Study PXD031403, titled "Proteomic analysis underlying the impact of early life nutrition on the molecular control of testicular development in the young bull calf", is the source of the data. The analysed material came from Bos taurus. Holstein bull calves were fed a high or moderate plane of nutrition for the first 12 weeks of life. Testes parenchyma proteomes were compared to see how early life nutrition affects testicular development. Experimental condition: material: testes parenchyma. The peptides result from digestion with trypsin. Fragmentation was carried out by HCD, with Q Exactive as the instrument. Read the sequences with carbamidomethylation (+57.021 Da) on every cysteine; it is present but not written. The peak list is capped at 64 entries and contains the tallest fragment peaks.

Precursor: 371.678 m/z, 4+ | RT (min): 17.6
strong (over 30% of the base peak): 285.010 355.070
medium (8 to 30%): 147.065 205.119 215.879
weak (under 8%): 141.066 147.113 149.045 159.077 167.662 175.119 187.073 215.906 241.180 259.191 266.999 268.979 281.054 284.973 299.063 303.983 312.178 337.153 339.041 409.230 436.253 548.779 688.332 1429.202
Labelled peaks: 175.119 y1 +R, 312.178 y2 +H, 409.230 y3 +P, 205.119 y3++, 548.779 y9++, 187.073 b2 +GE, 159.077 a2
Peptide call: GESNSDRLTDPHR
Confidence: 0.90
Alternatives: n/a
Modifications: none
Calculated mass: 1482.6811 Da
Intensity explained: 10%
Cleavages seen: 5 of 12
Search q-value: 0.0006